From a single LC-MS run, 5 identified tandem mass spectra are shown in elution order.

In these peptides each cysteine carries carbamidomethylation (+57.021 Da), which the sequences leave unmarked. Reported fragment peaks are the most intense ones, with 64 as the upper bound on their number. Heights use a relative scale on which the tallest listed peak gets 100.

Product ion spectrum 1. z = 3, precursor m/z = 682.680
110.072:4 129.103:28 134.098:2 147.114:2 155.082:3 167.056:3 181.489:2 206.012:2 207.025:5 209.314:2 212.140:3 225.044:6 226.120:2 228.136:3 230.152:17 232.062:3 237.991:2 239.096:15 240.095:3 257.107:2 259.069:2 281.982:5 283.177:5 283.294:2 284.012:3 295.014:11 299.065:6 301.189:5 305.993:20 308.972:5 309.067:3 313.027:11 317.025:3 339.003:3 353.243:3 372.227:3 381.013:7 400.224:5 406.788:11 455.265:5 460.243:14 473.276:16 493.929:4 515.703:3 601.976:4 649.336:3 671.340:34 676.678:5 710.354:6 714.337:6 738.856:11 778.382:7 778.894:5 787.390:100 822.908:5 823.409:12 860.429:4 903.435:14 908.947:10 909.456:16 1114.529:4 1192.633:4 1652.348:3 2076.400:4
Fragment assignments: 147.114: y1+ | 460.243: y4+ | 671.340: y6+ | 710.354: y14++ | 738.856: y15++ | 787.390: y16++ | 822.908: y17++ | 908.947: y19++ | 230.152: b2+ | 301.189: b3+ | 473.276: b5+ | 129.103: y1-H2O+ | 778.382: y16-H2O++ | 212.140: b2-H2O+ | 283.177: b3-H2O+ | 455.265: b5-H2O+ | 228.136: b5-H2O++ | 676.678: parent-H2O+++ | 155.082: int. PG | 226.120: int. APG | 372.227: int. KATA | 110.072: imm. H | 909.456: y19++ M+1
Assignment: TKATAPGPEGGGTLHPNPTDK [probable, 90%]

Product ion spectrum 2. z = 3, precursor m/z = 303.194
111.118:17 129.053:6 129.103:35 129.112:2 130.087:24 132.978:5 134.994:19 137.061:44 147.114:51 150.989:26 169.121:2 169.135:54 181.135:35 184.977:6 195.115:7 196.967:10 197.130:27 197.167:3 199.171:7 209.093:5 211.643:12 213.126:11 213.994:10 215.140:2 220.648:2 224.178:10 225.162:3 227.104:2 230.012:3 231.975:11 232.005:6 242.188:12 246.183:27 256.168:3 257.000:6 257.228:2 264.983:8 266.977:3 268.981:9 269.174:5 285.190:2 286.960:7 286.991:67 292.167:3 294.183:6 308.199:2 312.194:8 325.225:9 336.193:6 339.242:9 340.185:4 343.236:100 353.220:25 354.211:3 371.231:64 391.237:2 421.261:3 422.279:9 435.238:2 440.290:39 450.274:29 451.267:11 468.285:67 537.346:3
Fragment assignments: 147.114: y1+ | 246.183: y2+ | 343.236: y3+ | 440.290: y4+ | 220.648: y4++ | 537.346: y5+ | 269.174: y5++ | 242.188: b2+ | 371.231: b3+ | 468.285: b4+ | 129.103: y1-H2O+ | 130.087: y1-NH3+ | 325.225: y3-H2O+ | 422.279: y4-H2O+ | 224.178: b2-H2O+ | 225.162: b2-NH3+ | 353.220: b3-H2O+ | 450.274: b4-H2O+ | 169.135: int. PV-CO | 195.115: int. PP | 197.130: int. PV | 209.093: int. EP-H2O | 227.104: int. EP | 292.167: int. PPP | 294.183: int. PPV | 391.237: int. PPPV
Assignment: KLEPPPVK [secure, 99%]

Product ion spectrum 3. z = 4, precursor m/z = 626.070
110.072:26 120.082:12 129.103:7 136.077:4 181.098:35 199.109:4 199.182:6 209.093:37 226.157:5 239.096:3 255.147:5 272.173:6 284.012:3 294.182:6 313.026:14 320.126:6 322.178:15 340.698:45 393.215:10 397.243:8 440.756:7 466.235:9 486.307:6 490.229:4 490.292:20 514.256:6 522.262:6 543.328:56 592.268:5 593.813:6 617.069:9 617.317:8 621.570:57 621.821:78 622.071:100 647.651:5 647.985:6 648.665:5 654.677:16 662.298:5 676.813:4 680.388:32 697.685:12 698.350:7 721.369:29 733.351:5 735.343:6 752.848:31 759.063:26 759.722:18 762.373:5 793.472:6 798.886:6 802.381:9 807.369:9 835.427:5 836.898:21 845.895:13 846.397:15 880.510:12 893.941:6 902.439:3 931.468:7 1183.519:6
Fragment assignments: 272.173: y2+ | 486.307: y4+ | 543.328: y5+ | 680.388: y6+ | 340.698: y6++ | 793.472: y7+ | 397.243: y7++ | 880.510: y8+ | 440.756: y8++ | 490.292: y9++ | 654.677: y17+++ | 697.685: y18+++ | 721.369: y19+++ | 759.063: y20+++ | 593.813: y21++++ | 255.147: y2-NH3+ | 209.093: b2-H2O+ | 322.178: b3-H2O+ | 393.215: b4-H2O+ | 522.262: b5-H2O+ | 514.256: b9-H2O++ | 752.848: b13-H2O++ | 802.381: b14-H2O++ | 845.895: b15-H2O++ | 846.397: b15-NH3++ | 902.439: b16-H2O++ | 199.109: a2+ | 621.570: parent-H2O++++ | 621.821: parent-NH3++++ | 110.072: imm. H | 136.077: imm. Y | 622.071: parent-NH3++++ M+1
Assignment: [+42.0106]-SPLAEHRPDAYQDVSIHGTLPR [probable, 90%]

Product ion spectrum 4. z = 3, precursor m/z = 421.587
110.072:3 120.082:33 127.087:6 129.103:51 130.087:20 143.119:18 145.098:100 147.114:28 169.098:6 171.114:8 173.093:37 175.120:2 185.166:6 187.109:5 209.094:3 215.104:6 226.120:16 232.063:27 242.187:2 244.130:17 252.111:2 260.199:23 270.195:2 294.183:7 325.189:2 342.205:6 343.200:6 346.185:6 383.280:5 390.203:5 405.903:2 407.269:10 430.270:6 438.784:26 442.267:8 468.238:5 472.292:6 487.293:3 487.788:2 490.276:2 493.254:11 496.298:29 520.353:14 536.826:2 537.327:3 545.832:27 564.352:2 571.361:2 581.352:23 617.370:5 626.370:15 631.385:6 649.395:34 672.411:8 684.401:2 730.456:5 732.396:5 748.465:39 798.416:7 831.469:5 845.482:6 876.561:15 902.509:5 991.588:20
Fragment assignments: 147.114: y1+ | 260.199: y2+ | 407.269: y3+ | 520.353: y4+ | 649.395: y5+ | 748.465: y6+ | 876.561: y7+ | 438.784: y7++ | 991.588: y8+ | 496.298: y8++ | 545.832: y9++ | 581.352: y10++ | 173.093: b2+ | 129.103: y1-H2O+ | 130.087: y1-NH3+ | 242.187: y2-H2O+ | 631.385: y5-H2O+ | 730.456: y6-H2O+ | 430.270: y7-NH3++ | 487.293: y8-H2O++ | 487.788: y8-NH3++ | 536.826: y9-H2O++ | 145.098: a2+ | 143.119: int. AV-CO | 171.114: int. AV | 187.109: int. VD-CO | 215.104: int. VD | 244.130: int. DK | 342.205: int. VEL | 343.200: int. VDK | 390.203: int. ELF | 442.267: int. VDKV | 120.082: imm. F | 537.327: y9-H2O++ M+1
Assignment: TAVDKVELFLK [secure, 99%]

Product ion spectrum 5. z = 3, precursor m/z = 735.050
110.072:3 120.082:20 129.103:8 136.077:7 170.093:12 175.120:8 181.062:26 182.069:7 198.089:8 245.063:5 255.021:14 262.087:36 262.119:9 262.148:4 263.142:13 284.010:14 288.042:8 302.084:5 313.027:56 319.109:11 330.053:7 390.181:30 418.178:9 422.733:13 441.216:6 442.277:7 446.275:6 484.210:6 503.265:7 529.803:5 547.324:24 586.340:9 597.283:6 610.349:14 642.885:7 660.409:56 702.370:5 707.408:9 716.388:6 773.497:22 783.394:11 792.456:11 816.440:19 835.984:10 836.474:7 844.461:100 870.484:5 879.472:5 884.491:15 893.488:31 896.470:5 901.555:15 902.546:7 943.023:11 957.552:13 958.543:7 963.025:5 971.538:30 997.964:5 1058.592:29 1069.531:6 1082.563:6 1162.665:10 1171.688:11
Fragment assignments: 175.120: y1+ | 610.349: y5+ | 844.461: y7+ | 422.733: y7++ | 957.552: y8+ | 1058.592: y9+ | 529.803: y9++ | 1171.688: y10+ | 586.340: y10++ | 642.885: y11++ | 707.408: y12++ | 792.456: y14++ | 835.984: y15++ | 870.484: y16-H2O++ | 262.087: a2+ | 319.109: a3+ | 110.072: imm. H
Assignment: [+43.0058]-N[+0.9840]MGVSSGLELITLPHGHQLR [probable, 90%] or [+43.0058]-NMGVSSGLELITLPHGHQLR via the M+1 peak [outside chance, 5%]
Deamidation and a 13C precursor both add about 1 Da.

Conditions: The biological material was derived from Homo sapiens. Peptides were produced with trypsin as the protease. These are HCD spectra.